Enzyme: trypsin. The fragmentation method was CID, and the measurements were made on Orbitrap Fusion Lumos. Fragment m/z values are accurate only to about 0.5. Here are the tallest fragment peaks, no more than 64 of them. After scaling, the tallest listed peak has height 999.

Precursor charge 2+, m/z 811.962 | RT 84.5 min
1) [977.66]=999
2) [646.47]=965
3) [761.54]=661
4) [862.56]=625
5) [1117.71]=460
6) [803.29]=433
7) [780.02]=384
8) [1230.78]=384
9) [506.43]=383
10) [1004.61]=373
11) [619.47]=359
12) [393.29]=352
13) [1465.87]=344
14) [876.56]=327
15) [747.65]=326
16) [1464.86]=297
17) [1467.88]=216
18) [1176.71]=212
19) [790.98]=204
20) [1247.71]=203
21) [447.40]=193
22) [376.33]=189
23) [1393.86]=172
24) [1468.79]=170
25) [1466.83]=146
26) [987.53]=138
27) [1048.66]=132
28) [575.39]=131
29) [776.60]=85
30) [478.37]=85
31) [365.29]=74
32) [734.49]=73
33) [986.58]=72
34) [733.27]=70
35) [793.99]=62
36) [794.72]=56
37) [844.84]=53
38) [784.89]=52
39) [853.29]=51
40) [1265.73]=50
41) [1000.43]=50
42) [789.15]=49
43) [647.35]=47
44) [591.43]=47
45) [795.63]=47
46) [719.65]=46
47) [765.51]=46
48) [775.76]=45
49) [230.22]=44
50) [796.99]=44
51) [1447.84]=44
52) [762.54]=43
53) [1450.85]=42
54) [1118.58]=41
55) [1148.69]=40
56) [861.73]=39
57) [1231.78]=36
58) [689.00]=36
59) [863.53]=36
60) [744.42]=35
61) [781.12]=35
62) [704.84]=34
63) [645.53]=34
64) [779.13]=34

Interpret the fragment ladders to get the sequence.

Precursor (2+) at m/z 811.962: neutral mass 1621.909 Da.

y ions, from the C-terminus, starting at water plus a proton (19.018):
y1 376.33: +357.31 = K(+229.16)
y2 447.40: +71.07 = A
y3 575.39: +127.99 = Q
y4 646.47: +71.08 = A
y5 761.54: +115.07 = D
y6 876.56: +115.02 = D
y7 1004.61: +128.05 = Q
y8 1117.71: +113.10 = L/I
y9 1230.78: +113.07 = L/I
Remaining mass between the last y ion and MH+: 392.14 = Y with the terminal +229.16

b series from the N-terminal end, starting value H+ (1.007):
b1 393.29: +392.28 = Y with the terminal +229.16
b2 506.43: +113.14 = L/I
b3 619.47: +113.04 = L/I
b4 747.65: +128.18 = Q
b5 862.56: +114.91 = D
b6 977.66: +115.10 = D
b7 1048.66: +71.00 = A
b8 1176.71: +128.05 = Q
b9 1247.71: +71.00 = A
End of the b ladder to MH+ - H2O: 357.20 = K(+229.16)

The peptide matched here is (+229.16)-YLLQDDAQAK(+229.16); its mass is calculated as 1621.908 Da. The masses do not tell L from I, so that choice is not read from the ladders.

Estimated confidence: very strong
Peaks accounted for:
a1: 365.29
y1: 376.33
b1: 393.29
y2: 447.40
a2: 478.37
b2: 506.43
y3: 575.39
a3: 591.43
b3: 619.47
y4: 646.47
y4 13C: 647.35
a4: 719.65
y5-17: 744.42
b4: 747.65
y5: 761.54
y5 13C: 762.54
prec-18^2+: 803.29
b5: 862.56
b5 13C: 863.53
y6: 876.56
b6: 977.66
y7-18: 986.58
y7-17: 987.53
y7: 1004.61
b7: 1048.66
y8: 1117.71
y8 13C: 1118.58
a8: 1148.69
b8: 1176.71
y9: 1230.78
y9 13C: 1231.78
b9: 1247.71